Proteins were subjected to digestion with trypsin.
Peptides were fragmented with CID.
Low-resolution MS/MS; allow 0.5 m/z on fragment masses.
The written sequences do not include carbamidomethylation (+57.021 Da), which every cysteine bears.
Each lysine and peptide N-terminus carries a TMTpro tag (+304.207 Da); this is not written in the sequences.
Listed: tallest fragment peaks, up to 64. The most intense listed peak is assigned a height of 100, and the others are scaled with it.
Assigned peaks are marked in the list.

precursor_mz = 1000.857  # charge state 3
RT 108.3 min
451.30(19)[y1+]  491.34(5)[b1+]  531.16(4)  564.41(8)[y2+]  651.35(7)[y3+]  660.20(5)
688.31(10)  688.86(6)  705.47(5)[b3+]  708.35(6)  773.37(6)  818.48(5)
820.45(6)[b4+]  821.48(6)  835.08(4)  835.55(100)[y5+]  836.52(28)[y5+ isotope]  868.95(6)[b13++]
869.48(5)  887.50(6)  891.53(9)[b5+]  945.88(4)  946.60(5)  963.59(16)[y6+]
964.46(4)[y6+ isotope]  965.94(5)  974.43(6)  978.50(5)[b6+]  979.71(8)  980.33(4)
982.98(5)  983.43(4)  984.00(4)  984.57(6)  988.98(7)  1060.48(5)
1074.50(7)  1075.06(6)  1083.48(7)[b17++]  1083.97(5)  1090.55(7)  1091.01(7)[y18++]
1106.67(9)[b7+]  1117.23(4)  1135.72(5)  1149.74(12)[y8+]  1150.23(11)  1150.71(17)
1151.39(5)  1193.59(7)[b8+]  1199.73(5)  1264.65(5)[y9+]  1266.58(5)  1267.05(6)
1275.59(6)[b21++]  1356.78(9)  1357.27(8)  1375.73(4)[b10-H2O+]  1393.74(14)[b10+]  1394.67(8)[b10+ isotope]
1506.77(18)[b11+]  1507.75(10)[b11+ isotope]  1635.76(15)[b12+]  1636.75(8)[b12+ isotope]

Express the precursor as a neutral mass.
The value is 2999.549 Da, the product of (m/z − 1.00728) and 3.

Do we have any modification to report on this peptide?
None.

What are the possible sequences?
WTLDASQSSLLETDGEQPSSLK
Conf.: 99%
Alternative assignments: none found

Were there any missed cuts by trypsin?
It has none.